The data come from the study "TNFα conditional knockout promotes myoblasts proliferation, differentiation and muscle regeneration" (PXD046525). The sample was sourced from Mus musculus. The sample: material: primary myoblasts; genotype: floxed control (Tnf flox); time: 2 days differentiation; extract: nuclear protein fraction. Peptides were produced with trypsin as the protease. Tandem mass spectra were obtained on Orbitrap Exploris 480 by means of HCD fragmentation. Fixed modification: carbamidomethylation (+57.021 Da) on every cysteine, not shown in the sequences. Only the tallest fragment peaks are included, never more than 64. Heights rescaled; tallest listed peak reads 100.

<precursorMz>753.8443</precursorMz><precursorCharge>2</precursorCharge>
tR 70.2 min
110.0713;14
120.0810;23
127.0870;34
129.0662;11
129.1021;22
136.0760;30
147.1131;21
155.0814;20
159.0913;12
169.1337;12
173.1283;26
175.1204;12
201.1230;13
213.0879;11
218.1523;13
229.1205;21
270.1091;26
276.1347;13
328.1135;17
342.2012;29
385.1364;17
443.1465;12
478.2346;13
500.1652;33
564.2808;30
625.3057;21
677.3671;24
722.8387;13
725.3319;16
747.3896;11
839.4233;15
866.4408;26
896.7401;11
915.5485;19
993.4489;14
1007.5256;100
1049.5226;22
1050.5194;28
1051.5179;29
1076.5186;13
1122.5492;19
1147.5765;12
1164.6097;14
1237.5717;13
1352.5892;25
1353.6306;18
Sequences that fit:
* GPDDDPATLFEMAK (99%)
Formula: C65H99N15O24S; Calculated monoisotopic mass: 1505.6708 Da; Bonds covered: 10 of 13; Source protein: Sacsin (Sacs, Q9JLC8); Location: 1786-1799
Assigned peaks:
- 120.0810: immonium F
- 127.0870: a2
- 129.1021: y1-H2O
- 147.1131: y1
- 155.0814: b2
- 201.1230: y2-NH3
- 213.0879: PD internal
- 218.1523: y2
- 270.1091: b3
- 328.1135: PDD internal
- 385.1364: b4
- 478.2346: y4
- 500.1652: b5
- 625.3057: y5
- 725.3319: y13²⁺
- 839.4233: y7
- 1007.5256: y9
- 1122.5492: y10
- 1237.5717: y11
- 1352.5892: y12